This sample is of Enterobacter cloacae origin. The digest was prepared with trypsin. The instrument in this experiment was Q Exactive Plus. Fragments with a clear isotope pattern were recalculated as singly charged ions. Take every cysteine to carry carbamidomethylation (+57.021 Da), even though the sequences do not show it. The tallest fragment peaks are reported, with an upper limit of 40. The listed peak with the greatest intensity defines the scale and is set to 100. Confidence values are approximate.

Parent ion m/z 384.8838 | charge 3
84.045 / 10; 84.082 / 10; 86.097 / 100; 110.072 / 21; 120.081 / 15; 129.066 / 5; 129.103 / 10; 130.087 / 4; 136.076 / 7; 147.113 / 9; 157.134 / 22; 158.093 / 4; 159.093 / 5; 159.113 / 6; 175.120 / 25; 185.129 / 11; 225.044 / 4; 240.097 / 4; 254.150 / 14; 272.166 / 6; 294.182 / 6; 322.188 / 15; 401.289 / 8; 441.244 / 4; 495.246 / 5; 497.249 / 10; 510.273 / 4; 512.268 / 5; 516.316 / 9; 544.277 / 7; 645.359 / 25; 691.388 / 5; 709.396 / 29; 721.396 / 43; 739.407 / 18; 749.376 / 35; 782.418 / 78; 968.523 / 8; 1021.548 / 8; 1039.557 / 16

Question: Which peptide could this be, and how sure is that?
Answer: LASVHEDILR
Match confidence: 99%

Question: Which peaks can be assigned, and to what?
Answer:
  84.045 Imm-E-H2O
  86.097 Imm-L/I
  110.072 Imm-H
  157.134 a2
  158.093 y1-NH3
  175.120 y1
  185.129 b2
  254.150 b3-H2O
  401.289 y3
  441.244 y7++
  516.316 y4
  645.359 y5
  782.418 y6
  968.523 y8
  1021.548 y9-H2O
  1039.557 y9

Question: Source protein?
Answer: Multidrug resistance-like ATP-binding protein MdlA (HWQ14_22225, A0A7H8UJZ6), residues 448 to 457; it is shared, with other genes numbering 1.

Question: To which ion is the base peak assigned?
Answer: You are looking at Imm-L/I at m/z 86.097, which corresponds to the immonium ion of leucine or isoleucine.